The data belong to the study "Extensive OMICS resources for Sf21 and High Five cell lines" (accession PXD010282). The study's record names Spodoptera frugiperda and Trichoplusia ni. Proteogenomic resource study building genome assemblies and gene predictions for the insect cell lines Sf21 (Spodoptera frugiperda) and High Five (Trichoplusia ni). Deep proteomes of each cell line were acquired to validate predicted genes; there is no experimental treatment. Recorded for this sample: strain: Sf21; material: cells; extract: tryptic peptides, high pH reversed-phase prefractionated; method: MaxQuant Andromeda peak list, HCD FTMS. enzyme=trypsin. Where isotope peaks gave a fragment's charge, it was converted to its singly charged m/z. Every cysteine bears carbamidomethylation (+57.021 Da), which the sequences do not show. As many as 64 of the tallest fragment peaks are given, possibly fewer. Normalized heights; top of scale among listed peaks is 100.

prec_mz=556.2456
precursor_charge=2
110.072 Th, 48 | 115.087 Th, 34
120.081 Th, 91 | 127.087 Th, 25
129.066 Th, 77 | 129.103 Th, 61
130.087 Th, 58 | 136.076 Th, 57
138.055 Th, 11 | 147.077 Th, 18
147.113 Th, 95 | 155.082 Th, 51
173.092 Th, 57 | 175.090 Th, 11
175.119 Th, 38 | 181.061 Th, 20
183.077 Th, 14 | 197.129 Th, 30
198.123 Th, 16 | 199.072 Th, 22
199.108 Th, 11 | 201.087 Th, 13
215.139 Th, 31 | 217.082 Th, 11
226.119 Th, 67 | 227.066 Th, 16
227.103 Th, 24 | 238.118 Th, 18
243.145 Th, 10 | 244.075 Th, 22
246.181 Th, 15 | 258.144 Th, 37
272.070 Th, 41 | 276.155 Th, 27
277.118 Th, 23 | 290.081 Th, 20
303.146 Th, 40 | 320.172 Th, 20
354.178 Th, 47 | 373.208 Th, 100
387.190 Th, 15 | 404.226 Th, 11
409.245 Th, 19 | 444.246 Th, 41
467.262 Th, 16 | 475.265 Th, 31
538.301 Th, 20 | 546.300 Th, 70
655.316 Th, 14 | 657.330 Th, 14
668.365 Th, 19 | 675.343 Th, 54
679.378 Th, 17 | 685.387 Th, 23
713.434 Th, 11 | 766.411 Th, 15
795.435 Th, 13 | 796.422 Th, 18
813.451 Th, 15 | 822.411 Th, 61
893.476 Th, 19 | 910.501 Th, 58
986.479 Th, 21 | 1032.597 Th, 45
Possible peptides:
1. ECFEAAQTR - 0.99
Modifications: only the fixed ones
Calculated mass: 1110.4764 Da
Precursor error: +0.2 ppm
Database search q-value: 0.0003
Neutral mass: 1110.477 Da
Fragment matches:
120.081  imm F
175.119  y1
272.070  b2-H2O
290.081  b2
404.226  y3
475.265  y4
546.300  y5
657.330  y6-H2O
675.343  y6
822.411  y7